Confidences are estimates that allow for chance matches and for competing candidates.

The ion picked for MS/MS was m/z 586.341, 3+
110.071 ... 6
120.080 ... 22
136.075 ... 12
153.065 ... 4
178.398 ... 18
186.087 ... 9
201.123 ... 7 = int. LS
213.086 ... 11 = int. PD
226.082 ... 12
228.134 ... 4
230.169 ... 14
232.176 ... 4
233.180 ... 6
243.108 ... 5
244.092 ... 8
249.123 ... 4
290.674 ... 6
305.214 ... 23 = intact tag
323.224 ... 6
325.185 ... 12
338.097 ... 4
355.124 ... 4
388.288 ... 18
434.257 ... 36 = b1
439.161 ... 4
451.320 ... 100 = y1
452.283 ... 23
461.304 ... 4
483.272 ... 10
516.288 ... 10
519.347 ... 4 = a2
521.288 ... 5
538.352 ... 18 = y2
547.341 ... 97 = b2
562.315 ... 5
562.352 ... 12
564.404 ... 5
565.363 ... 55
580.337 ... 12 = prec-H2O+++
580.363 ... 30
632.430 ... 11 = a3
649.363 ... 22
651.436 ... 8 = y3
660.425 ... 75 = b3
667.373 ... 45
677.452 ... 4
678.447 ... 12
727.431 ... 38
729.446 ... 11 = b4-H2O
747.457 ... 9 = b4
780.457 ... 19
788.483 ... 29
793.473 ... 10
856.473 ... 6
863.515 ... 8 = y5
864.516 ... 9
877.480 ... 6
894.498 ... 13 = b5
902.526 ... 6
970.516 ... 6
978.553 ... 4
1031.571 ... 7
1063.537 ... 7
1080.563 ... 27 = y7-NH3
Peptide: [+304.2071]-EILSM[+15.9949]PDLSK[+304.2071], probability 0.99
PTMs: a TMTpro tag on the N-terminus, oxidation on M5 and a TMTpro tag on K10
Theoretical neutral mass: 1755.9938 Da
Intensity explained: 45%
Backbone bonds with an ion: 8 of 9
Protein's organism: Saccharomyces cerevisiae
Observed mass: 1756.001 Da
Residues the ladder does not order: P6-D7

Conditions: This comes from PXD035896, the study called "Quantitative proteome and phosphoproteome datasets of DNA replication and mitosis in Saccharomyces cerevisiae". Species: Saccharomyces cerevisiae. Recorded for this sample: strain: W303; material: cells; genotype: wild type; medium: YEPD (yeast extract, peptone, glucose); method: TMT isobaric labelling. Enzymatic digestion was performed using trypsin. The experiment used HCD for fragmentation.